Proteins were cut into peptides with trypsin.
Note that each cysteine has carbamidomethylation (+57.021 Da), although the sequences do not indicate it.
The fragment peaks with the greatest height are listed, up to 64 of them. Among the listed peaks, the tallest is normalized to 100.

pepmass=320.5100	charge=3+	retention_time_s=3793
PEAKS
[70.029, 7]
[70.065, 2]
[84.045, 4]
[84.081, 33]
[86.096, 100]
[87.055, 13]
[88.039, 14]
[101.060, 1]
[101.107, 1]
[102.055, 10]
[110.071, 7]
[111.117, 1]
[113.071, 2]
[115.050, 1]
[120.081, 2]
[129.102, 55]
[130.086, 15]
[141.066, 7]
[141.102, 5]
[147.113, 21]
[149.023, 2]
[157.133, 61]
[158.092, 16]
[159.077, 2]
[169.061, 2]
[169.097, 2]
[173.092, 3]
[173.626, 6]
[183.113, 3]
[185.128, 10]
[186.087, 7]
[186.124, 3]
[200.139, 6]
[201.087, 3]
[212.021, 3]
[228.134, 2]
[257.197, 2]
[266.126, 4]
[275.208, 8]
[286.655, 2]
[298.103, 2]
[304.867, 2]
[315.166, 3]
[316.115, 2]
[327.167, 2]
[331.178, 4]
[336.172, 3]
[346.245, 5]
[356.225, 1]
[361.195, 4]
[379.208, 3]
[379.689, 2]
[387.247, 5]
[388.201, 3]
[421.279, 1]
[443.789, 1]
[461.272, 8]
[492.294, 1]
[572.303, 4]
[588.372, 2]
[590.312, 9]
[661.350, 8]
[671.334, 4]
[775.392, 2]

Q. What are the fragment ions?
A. y1 = 147.113, y2 = 275.208, y3 = 346.245, y3++ = 173.626, y4 = 461.272, y5 = 590.312, y6 = 661.350, y6++ = 331.178, y7 = 775.392, y7++ = 388.201, b2 = 185.128, y1-H2O = 129.102, y1-NH3 = 130.086, y2-H2O = 257.197, y5-H2O = 572.303, y5-H2O++ = 286.655, y7-NH3++ = 379.689, a2 = 157.133, internal NA-CO = 158.092, internal AE-CO = 173.092, internal NA = 186.087, internal AK = 200.139, internal AE = 201.087, internal LN = 228.134, internal AED-H2O = 298.103, internal DAK = 315.166, internal AED = 316.115, imm E-H2O = 84.045, imm K-NH3 = 84.081, imm L/I = 86.096, imm N = 87.055, imm D = 88.039, imm K = 101.107, imm E = 102.055

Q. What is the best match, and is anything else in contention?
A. {"ALNAEDAKK": "99%"}

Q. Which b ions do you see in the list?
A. b2.

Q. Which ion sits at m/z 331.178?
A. Peak m/z 331.178 -> y6++: the last 6 residues (AEDAKK), charge 2+.

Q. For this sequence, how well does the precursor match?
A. Compared with the calculated m/z (320.5101), the error amounts to -0.2 ppm.

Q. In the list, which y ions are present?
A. y1, y2, y3, y4, y5, y6 and y7.